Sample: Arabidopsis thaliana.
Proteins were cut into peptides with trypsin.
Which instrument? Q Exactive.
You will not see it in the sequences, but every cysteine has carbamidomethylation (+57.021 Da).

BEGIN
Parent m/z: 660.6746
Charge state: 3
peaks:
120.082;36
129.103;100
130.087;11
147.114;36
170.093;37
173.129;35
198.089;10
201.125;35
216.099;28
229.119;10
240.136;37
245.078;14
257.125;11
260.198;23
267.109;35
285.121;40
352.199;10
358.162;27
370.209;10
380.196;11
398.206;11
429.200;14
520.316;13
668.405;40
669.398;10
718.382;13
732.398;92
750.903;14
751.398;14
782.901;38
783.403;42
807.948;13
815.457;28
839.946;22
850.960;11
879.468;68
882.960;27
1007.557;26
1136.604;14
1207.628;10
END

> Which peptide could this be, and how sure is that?
GGTSIEDLAEKFPDM(ox)IIK 99%

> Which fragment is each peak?
Imm-F (120.08), y_1-H2O (129.10), y_1-NH3 (130.09), y_1 (147.11), internal SI-CO (173.13), b_3-H2O (198.09), internal SI (201.13), b_3 (216.10), internal DL (229.12), internal ED (245.08), y_2 (260.20), b_4-H2O (285.12), internal IED (358.16), b_5-H2O (398.21), internal EDLA (429.20), y_4 (520.32), y_12++ (718.38), y_6 (732.40), y_13-CH4SO++ (750.90), y_13-CH4SO++ iso1 (751.40), y_13++ (782.90), y_13++ iso1 (783.40), y_15-CH4SO++ (850.96), y_7 (879.47), y_15++ (882.96), y_8 (1007.56), y_9 (1136.60), y_10 (1207.63)

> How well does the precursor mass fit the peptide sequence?
Using the theoretical m/z of 660.6713, one obtains an error of +5.0 ppm.

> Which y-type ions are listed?
y1, y2, y4, y6, y7, y8, y9, y10, y12, y13 and y15.

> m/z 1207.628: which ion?
m/z 1207.628: y_10, the last 10 residues (AEKFPDMIIK), charge 1+.

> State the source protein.
Succinate--CoA ligase [ADP-forming] subunit beta, mitochondrial (At2g20420, O82662), residues 163 to 180 (shared; other genes: 2).